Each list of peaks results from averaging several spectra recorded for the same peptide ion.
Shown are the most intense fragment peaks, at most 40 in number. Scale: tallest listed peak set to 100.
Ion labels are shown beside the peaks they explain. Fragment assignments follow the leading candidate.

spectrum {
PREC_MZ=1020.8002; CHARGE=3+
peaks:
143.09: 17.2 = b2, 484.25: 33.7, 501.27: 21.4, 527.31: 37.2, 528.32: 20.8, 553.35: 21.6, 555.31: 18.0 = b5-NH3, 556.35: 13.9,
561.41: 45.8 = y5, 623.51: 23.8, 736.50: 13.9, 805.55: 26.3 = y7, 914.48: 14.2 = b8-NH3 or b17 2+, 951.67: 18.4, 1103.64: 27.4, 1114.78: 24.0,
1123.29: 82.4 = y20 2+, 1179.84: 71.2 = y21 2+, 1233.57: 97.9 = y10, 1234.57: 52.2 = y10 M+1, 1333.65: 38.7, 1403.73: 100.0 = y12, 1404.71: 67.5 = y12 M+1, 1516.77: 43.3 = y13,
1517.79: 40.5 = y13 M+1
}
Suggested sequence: AANEWMLDTEGVNLLAVMC[+57.0215]HEDVDATR 90%
Mods: carbamidomethylation on C19
Formula: C128H202N36O45S3
Calculated monoisotopic mass: 3059.3787 Da
Backbone bonds with an ion: 8 of 26
Order taken from the database: N3-M6, D8-L14, A16-V17, M18-H20, E21-D22, V23-R27

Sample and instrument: Source species: Zea mays. Fragmentation used: HCD. Fragment m/z values are accurate only to about 0.5.